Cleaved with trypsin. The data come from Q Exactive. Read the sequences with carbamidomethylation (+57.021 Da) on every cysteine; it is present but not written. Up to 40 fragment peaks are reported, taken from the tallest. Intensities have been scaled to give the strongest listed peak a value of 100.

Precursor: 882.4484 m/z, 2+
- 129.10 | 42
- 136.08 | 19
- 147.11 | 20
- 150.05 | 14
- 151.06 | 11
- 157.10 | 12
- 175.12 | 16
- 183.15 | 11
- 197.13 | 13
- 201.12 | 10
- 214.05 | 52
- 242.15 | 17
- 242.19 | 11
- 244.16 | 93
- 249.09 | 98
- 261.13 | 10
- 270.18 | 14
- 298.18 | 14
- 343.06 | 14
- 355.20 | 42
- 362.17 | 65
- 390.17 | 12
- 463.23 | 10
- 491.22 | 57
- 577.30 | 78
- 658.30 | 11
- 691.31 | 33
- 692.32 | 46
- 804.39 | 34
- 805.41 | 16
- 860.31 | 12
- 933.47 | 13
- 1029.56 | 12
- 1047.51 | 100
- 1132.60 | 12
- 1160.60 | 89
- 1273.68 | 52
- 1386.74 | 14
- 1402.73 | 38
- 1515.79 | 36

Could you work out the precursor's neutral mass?
(m/z − 1.00728) × 2 = 1762.882 Da.

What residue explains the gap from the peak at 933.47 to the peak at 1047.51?
The distance between the peaks is 114.04, which fits the residue mass of asparagine (N), 114.04.

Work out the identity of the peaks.
147.11,y_1
244.16,y_2
577.30,y_5
692.32,y_6
805.41,y_7
933.47,y_8
1047.51,y_9
1160.60,y_10
1273.68,y_11
1402.73,y_12
1515.79,y_13
249.09,b_2
362.17,b_3
491.22,b_4
129.10,y_1-H2O
355.20,y_3-H2O
298.18,b_3-CH4SO
242.15,internal QL
261.13,internal M[Oxidation]L
390.17,internal M[Oxidation]LE

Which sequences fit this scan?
{"TM[Oxidation]LELLNQLDGFEPK": "99%"}

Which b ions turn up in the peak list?
b2, b3 and b4.

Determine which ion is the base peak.
You are looking at y_9 at m/z 1047.51, which corresponds to the last 9 residues (NQLDGFEPK), charge 1+.

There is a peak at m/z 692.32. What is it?
m/z 692.32 corresponds to y_6, i.e. the last 6 residues (DGFEPK), charge 1+.

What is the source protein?
PSMC5 (MEDL_56152, A0A8S3UCN0), residues 215 to 229.